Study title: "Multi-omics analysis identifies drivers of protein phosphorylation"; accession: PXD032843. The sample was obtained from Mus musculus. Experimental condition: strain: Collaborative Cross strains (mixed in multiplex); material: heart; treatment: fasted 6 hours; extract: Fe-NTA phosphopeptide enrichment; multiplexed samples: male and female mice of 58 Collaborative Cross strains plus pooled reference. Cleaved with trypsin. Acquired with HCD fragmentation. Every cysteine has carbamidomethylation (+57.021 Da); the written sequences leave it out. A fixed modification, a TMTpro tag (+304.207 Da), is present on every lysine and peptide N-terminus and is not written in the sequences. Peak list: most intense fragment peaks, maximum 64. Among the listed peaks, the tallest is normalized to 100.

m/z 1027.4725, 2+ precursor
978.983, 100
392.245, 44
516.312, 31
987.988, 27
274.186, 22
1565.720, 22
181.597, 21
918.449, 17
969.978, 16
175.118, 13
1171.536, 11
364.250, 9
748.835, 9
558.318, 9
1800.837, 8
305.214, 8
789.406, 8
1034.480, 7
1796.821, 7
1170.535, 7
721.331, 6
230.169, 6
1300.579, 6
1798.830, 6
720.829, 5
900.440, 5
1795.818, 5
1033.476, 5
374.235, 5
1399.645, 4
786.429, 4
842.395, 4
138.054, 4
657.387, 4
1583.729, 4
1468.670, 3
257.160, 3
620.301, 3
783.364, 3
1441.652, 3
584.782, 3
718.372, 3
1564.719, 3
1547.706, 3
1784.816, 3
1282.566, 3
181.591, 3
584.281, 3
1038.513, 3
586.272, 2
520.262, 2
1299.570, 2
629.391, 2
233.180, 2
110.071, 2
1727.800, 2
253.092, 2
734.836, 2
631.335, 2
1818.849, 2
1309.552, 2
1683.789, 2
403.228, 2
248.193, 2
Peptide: SPS[Phospho]VEHDEASDLEVR
Posterior probability: 0.65
Other possibilities: S[Phospho]PSVEHDEASDLEVR 0.35
Positional isomers that this scan does not fully resolve.
From protein: Smoothelin-like protein 2 (Smtnl2, Q8CI12); Location: 129-143; Organism: Mus musculus
Interpreted peaks for the first candidate:
ion	m/z
y1	175.118
y2	274.186
y3	403.228
y4	516.312
y5	631.335
y6	718.372
y7	789.406
y8	918.449
y9	1033.476
y10	1170.535
y11	1299.570
b1	392.245
y2-17	257.160
y8-18	900.440
y14-98	1564.719
b3-98	558.318
b4-98	657.387
b5-98	786.429
b7-98	1038.513
b8-98^2+	584.281
b11-98^2+	720.829
a1	364.250
immonium H	110.071
intact tag	305.214
b8-98^2+ iso1	584.782
b11-98^2+ iso1	721.331